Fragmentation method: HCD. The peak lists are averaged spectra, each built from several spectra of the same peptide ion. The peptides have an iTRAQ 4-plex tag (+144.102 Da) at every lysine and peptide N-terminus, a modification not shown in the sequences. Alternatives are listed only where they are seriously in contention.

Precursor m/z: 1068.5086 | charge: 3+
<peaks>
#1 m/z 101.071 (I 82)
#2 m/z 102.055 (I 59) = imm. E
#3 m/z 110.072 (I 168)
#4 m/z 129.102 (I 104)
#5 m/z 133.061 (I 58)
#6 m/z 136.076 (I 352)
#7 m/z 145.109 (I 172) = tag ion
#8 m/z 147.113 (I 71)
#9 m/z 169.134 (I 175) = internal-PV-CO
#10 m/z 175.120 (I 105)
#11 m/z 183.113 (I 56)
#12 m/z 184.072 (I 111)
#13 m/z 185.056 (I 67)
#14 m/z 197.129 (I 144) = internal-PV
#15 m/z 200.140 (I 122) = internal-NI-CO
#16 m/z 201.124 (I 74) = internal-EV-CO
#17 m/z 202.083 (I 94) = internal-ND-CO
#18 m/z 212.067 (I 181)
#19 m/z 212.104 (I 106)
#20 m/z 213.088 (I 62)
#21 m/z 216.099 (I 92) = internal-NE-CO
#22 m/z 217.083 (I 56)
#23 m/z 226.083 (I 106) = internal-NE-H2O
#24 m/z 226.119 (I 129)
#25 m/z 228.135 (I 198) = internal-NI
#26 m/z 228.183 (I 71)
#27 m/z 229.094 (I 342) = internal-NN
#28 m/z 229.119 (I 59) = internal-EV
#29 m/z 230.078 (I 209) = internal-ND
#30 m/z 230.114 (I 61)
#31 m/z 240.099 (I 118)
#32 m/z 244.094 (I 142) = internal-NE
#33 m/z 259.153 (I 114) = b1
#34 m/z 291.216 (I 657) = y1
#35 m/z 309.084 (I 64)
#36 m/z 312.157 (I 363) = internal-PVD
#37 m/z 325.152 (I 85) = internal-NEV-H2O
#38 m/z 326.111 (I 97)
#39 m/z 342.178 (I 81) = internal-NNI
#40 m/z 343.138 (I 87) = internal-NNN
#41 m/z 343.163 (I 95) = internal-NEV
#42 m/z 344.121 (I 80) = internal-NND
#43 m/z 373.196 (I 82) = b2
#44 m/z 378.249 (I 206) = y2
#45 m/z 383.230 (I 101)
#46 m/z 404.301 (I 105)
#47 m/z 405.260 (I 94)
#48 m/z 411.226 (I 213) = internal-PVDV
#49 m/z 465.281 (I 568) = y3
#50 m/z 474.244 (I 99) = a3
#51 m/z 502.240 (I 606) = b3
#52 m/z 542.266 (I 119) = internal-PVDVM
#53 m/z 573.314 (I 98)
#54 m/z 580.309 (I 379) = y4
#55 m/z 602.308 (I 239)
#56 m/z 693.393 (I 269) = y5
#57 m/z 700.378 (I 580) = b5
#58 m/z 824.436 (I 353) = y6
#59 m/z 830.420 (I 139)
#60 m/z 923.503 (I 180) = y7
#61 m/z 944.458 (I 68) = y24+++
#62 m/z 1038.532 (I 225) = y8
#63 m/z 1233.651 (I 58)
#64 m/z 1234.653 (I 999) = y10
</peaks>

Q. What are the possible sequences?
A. NNEVVENNNNDNNNNIPVDVMIDSSK
Est. probability: 0.99